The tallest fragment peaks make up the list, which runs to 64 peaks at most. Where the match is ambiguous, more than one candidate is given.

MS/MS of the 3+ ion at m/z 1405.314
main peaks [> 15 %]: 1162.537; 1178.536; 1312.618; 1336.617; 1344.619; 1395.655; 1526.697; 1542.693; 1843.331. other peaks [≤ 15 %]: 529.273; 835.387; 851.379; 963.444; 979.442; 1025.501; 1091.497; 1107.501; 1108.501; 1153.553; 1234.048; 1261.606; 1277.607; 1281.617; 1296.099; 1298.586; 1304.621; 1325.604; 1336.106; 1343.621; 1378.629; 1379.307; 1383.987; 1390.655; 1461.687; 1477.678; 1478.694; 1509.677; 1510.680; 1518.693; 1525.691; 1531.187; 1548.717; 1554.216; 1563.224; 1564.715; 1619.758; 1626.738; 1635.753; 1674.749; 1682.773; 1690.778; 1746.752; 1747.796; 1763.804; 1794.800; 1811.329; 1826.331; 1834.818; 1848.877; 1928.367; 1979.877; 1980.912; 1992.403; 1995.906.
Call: DRVSAPPGSSAQQNMPPQM(ox)MGGPIQASAEVAQQGTM(ox)WQGR (uncertain, 45%) or DRVSAPPGSSAQQNMPPQMM(ox)GGPIQASAEVAQQGTM(ox)WQGR (outside chance, 35%) or DRVSAPPGSSAQQNMPPQM(ox)M(ox)GGPIQASAEVAQQGTMWQGR (outside chance, 5%)
The doubt is over which residue is modified.
Precursor neutral mass: 4212.920 Da
Fragment ions for the leading candidate: b15 (1526.697), y25++ (1344.619), y35++ (1843.331), y10 (1178.536), y25-CH4SO++ (1312.618), b14 (1395.655), b5 (529.273), b13 (1281.617), y14 (1564.715), b36++ (1834.818), b12 (1153.553), b14-NH3 (1378.629), y15 (1635.753), y13 isotope (1478.694), y16 (1763.804), y13 (1477.678), b31++ (1554.216), b30++ (1518.693), b15-NH3 isotope (1510.680), b19 (1995.906), y25-NH3++ (1336.106), y24++ (1296.099), y35-CH4SO++ (1811.329), b36-NH3++ (1826.331), b26++ (1325.604), y11 (1277.607), y7 (851.379), y34++ (1794.800), y9 isotope (1108.501), y28++ (1531.187), b15-NH3 (1509.677), y9 (1107.501), b11 (1025.501), b18 (1848.877), y8 (979.442), parent-CH4SO+++ (1383.987)

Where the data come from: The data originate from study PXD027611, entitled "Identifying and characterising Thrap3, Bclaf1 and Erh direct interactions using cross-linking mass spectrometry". Source species: Mus musculus. Experimental condition: strain: mouse embryonic stem cells; material: nuclear extract; treatment: DSSO cross-linking; extract: anti-ARID1A immunoprecipitation, high-pH reversed-phase fractionated. Digestion protease: trypsin. Fragmentation: CID; instrument: Orbitrap Fusion Lumos.